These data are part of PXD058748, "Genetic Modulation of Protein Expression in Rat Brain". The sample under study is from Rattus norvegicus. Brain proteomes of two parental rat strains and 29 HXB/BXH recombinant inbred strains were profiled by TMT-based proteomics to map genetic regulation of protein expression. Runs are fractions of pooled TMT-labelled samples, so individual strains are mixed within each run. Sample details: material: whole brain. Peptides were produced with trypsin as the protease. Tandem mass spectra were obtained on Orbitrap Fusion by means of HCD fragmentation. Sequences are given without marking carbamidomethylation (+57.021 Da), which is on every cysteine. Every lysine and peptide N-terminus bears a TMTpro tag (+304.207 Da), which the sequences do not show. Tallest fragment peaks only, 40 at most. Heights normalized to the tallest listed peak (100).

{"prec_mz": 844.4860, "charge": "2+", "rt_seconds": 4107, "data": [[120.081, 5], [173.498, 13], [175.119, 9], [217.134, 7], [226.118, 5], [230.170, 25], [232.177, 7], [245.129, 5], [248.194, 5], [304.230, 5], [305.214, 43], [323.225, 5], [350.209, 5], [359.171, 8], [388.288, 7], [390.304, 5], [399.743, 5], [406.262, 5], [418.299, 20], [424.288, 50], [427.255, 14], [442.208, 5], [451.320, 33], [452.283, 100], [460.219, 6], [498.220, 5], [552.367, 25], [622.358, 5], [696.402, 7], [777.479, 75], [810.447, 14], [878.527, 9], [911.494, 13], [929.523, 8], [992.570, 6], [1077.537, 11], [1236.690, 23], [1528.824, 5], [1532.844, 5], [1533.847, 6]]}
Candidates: {"FPFNTPQTK": 0.99}
Elemental formula: C67[13C]14H124N14[15N]4O20
Theoretical neutral mass: 1686.9590 Da
Share of listed intensity explained: 71%
Bond coverage: 6 of 8
Protein: Asparagine synthetase [glutamine-hydrolyzing] (Asns, P49088)
Protein's organism: Rattus norvegicus
Observed mass: 1686.957 Da
Order not shown by the fragments: P2-F3, P6-Q7
Ion assignments: 120.081: imm(F), 217.134: PF-CO internal, 226.118: PQ internal, 245.129: PF internal, 305.214: tag ion, 359.171: PFN internal, 424.288: a1, 451.320: y1, 452.283: b1, 460.219: PFNT internal, 552.367: y2, 696.402: b3, 777.479: y4, 810.447: b4, 878.527: y5, 911.494: b5, 992.570: y6, 1236.690: y8